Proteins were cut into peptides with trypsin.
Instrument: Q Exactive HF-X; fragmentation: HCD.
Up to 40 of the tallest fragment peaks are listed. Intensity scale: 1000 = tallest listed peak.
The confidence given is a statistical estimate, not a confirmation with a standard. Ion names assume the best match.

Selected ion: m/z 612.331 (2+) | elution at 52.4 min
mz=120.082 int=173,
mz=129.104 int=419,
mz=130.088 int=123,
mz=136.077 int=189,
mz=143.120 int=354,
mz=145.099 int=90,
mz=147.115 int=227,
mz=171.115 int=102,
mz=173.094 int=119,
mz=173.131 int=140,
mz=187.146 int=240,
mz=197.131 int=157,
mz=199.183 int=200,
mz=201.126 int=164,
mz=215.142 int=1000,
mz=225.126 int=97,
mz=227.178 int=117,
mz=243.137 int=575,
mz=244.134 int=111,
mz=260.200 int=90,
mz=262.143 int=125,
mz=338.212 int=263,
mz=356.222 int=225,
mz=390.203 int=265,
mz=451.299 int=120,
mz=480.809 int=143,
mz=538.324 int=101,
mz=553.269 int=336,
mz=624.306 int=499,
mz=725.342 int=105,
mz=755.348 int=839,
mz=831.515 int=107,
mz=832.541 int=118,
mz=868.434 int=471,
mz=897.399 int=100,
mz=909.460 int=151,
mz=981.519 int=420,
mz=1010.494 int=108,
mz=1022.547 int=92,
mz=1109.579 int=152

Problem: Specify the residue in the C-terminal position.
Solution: That is lysine (K).

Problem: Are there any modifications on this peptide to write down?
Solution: No modification to report.

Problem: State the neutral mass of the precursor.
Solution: Applying (m/z − 1.00728) × 2 yields 1222.647 Da.

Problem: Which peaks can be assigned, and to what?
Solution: 129.10 is y1-H2O, 130.09 is y1-NH3, 136.08 is immonium Y, 147.12 is y1, 199.18 is internal-IL-CO, 215.14 is a2, 225.13 is b2-H2O, 227.18 is internal-IL, 243.14 is b2, 244.13 is y2-H2O, 262.14 is y2, 338.21 is b3-H2O, 356.22 is b3, 390.20 is y4, 451.30 is b4-H2O, 553.27 is y5, 624.31 is y6, 755.35 is y7, 868.43 is y8, 981.52 is y9

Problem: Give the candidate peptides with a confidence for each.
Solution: {"EILLMAYGADK": "high"}

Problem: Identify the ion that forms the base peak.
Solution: The peak at m/z 215.142 is a2: the first 2 residues (EI), charge 1+, minus CO.

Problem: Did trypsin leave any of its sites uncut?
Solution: No, none.

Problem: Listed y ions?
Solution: y1, y2, y4, y5, y6, y7, y8 and y9.

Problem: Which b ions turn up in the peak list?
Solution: b2 and b3.